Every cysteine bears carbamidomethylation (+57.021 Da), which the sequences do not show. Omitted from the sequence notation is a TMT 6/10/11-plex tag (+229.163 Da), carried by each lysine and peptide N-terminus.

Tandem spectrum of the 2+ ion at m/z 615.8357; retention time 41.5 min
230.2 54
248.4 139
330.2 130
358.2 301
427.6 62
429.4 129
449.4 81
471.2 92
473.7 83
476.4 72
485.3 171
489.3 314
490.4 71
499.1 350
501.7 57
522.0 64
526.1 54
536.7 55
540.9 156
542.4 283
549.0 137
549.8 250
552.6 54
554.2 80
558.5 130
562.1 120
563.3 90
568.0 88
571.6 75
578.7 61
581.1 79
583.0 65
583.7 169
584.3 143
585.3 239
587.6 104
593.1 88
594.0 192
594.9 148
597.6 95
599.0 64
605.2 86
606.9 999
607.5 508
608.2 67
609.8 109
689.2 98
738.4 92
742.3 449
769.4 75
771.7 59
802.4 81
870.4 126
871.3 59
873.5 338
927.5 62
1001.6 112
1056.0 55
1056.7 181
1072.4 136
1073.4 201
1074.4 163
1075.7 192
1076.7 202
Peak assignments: 489.3 is y4 | 802.4 is y7 | 873.5 is y8 | 358.2 is b1 | 429.4 is b2 | 542.4 is b3 | 742.3 is b5 | 870.4 is b6 | 927.5 is b7 | 1056.7 is b8 | 606.9 is precursor-H2O^2 | 490.4 is y4 13C | 871.3 is b6 13C
Peptide candidates:
1) QALAEQGER: confident
Modifications: only the fixed ones; Calculated monoisotopic mass: 1229.6567 Da; Error: +0.1 ppm; Matched intensity: 35%; Cleavages seen: 7 of 8; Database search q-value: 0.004; Source protein: Nuclear pore complex protein (PAPYR_2969, A0ABQ8UNH9); Location: 664-672; Neutral mass: 1229.657 Da

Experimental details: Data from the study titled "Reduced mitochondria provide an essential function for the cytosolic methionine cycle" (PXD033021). The origin of the sample is Paratrimastix pyriformis. Sample conditions: material: cells; tmt channels: differential centrifugation subcellular fractions (LOPIT). Peptides were generated by digestion with trypsin. Fragmentation was carried out by CID, with Orbitrap Fusion as the instrument. The fragment scans are low resolution (about ±0.5 m/z).